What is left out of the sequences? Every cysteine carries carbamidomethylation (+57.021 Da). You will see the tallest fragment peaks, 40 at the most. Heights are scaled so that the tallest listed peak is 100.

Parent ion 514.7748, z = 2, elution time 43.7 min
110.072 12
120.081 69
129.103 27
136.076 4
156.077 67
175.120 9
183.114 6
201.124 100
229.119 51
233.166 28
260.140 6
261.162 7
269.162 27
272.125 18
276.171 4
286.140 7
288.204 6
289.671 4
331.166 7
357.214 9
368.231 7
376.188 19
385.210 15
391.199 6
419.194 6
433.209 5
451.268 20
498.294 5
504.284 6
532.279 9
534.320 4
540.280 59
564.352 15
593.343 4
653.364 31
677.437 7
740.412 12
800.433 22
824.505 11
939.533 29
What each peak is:
| m/z | ion |
|---|---|
| 110.072 | imm(H) |
| 120.081 | imm(F) |
| 156.077 | y1 |
| 201.124 | a2 |
| 229.119 | b2 |
| 233.166 | internal-LF-CO |
| 261.162 | internal-LF |
| 269.162 | y2 |
| 272.125 | internal-GDV |
| 286.140 | internal-IGD |
| 368.231 | y3 |
| 376.188 | b3 |
| 385.210 | internal-IGDV |
| 433.209 | internal-FIGD |
| 540.280 | y5 |
| 653.364 | y6 |
| 800.433 | y7 |
Leading candidate: DLFIGDVIH
Confidence: 99%
Elemental formula: C48H73N11O14
Mass error: +1.2 ppm
Source protein: N-acetyllactosaminide beta-1,3-N-acetylglucosaminyltransferase 2 (B3GNT2, Q9NY97)
Residues: 269-277
Residues whose order the peaks leave open: D1-L2, G5-D6

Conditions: Source organism: Homo sapiens. Fragmentation was done with HCD.